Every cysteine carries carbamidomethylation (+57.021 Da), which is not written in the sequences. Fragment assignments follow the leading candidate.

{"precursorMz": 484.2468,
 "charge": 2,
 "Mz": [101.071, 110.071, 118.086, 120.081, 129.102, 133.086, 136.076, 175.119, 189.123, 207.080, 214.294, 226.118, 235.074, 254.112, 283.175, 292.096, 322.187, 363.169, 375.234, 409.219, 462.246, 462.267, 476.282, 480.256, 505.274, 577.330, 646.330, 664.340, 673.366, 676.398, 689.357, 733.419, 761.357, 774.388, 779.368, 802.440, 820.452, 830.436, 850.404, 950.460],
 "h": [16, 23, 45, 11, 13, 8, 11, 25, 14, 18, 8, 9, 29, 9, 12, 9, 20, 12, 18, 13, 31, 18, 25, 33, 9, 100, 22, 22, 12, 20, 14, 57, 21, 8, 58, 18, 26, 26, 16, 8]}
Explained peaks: 175.119 (y1 +R), 375.234 (y3 +SL), 476.282 (y4 +T), 577.330 (y5 +T), 676.398 (y6 +V), 733.419 (y7 +G), 820.452 (y8 +S), 235.074 (b2 +M(+15.99)S), 292.096 (b3 +G), 802.440 (y8-H2O), 207.080 (a2)
Top candidate: M(+15.99)SGVTTSLR (very high, 99%)
Precursor mass error: -1.4 ppm
Share of listed intensity explained: 40%
Bond coverage: 7 of 8
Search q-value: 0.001
Observed mass: 966.479 Da
Peptide ends: one end was not made by the enzyme

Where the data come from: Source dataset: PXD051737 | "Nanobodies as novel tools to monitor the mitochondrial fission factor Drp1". Organism: Homo sapiens. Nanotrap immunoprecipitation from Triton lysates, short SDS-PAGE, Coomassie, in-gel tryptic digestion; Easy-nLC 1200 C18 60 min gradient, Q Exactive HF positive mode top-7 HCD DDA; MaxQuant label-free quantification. Sample conditions: strain: U2OS; material: cell lysate pull-down (bound fraction); extract: nanotrap immunoprecipitation. The proteins were cleaved with trypsin. Instrument for these spectra: Q Exactive HF. Peaks come from MaxQuant's processed lists, in which most multiply charged fragments are given as 1+.